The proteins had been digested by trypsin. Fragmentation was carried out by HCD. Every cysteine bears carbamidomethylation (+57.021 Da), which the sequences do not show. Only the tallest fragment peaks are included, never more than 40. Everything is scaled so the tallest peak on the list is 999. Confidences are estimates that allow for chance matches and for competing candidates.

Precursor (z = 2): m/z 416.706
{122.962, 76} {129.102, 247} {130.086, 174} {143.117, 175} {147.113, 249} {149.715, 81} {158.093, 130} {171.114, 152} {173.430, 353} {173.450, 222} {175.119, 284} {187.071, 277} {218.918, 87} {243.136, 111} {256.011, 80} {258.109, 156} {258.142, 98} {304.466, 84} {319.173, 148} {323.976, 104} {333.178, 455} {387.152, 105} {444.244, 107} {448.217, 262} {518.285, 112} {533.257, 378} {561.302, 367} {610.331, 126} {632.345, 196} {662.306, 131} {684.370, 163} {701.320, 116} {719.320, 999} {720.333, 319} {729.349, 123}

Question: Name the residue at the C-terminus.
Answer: K, lysine.

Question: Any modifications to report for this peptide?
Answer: Modifications to report: none.

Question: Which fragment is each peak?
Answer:
mz,ion
129.102,y1-18
130.086,y1-17
143.117,a2
147.113,y1
171.114,b2
187.071,internal GE
258.109,internal GEA
258.142,y2-18
333.178,y3
387.152,internal GEAE
533.257,y5
662.306,y6
701.320,y7-18
719.320,y7

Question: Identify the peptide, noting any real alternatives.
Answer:
- LGEAEGEK (confidence 0.99)

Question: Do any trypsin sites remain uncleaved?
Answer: Zero.

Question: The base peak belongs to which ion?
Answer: m/z 719.320 is due to y7, that is, the last 7 residues (GEAEGEK), charge 1+.

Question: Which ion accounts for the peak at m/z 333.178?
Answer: Ion y3 is the peak at m/z 333.178: the last 3 residues (GEK), charge 1+.

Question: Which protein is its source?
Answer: Centrosomal protein of 131 kDa (Cep131, Q62036), residues 935 to 942.